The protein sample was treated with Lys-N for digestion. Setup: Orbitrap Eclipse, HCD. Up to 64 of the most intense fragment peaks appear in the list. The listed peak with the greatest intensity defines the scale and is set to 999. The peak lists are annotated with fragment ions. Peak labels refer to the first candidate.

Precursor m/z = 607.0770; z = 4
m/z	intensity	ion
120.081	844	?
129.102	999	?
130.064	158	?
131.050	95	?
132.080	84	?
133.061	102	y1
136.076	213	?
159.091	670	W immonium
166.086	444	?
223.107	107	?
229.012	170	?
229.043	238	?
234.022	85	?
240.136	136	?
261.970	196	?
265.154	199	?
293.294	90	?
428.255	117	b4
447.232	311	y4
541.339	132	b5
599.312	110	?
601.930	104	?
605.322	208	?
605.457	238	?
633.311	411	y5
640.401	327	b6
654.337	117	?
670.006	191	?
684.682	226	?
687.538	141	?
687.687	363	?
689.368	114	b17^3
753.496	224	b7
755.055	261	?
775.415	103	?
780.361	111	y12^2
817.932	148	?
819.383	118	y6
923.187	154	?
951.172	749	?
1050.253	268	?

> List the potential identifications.
KGEILVIIEKPEEQWWSARN
Reliability: 0.99

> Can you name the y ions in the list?
y1, y4, y5, y6 and y12.

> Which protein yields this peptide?
Crk-like protein (CRKL, P46109), residues 146 to 165.

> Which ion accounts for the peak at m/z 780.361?
m/z 780.361 is due to y12^2, that is, the last 12 residues (EKPEEQWWSARN), charge 2+.

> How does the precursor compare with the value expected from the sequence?
The computed m/z is 607.0773; the error is therefore -0.5 ppm.